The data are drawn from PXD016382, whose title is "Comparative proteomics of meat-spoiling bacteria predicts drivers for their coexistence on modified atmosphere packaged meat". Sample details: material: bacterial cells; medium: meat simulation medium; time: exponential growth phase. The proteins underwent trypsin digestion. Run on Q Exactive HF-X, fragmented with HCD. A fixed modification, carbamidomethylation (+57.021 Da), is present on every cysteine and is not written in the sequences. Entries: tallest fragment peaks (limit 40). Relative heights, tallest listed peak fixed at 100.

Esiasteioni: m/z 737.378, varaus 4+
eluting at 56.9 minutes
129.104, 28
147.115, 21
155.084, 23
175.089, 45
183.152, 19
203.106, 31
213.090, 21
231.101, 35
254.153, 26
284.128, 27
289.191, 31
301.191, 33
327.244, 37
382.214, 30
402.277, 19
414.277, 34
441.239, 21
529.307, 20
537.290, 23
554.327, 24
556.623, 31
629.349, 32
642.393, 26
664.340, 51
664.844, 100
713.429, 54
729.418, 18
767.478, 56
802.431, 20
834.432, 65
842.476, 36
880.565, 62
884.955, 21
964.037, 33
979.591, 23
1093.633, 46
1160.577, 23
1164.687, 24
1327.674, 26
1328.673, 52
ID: TEDEKTPYTITPDILGALHEDEAM(ox)LK (confidence 60%); or anything else (confidence 40%)
Measured neutral mass: 2945.483 Da
Fragment matches: y1 = 147.115, y15++ = 834.432, y15+++ = 556.623, y16++ = 884.955, b2 = 231.101, y1-H2O = 129.104, y4-CH4SO = 414.277, y15-CH4SO++ = 802.431, b2-H2O = 213.090, a2 = 203.106